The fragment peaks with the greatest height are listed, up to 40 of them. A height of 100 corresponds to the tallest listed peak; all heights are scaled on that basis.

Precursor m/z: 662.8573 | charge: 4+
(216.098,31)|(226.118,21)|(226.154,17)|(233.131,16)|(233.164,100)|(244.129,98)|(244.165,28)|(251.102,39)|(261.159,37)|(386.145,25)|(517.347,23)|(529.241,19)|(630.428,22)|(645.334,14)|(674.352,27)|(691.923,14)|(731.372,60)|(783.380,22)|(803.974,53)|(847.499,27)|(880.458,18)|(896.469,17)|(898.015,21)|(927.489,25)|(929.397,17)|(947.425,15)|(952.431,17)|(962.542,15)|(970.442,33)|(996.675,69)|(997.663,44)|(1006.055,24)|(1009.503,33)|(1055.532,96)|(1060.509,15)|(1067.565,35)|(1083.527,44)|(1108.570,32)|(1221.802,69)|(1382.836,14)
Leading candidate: FIVDYSETSPQC(+57.02)PKPGVILLTKR [0.90]
PTMs: carbamidomethylation on C12
Molecular formula: C120H194N30O35S
Calculated mass: 2647.4044 Da
Cleavages seen: 9 of 22
Taxon: Homo sapiens
Fragment ions:
mz,ion
233.16,a2
261.16,b2
517.35,y4
630.43,y5
803.97,y14 2+
847.50,y15 2+
898.02,y16 2+
962.54,y17 2+
1006.06,y18 2+
1221.80,y11

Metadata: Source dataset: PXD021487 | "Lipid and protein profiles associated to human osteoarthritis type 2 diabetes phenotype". Material from Homo sapiens was analysed. Experimental condition: material: cartilage tissue; clinical group: osteoarthritis; extract: tryptic peptide digest. Proteins were proteolysed with trypsin. Mass spectrometer Q Exactive, fragmentation HCD.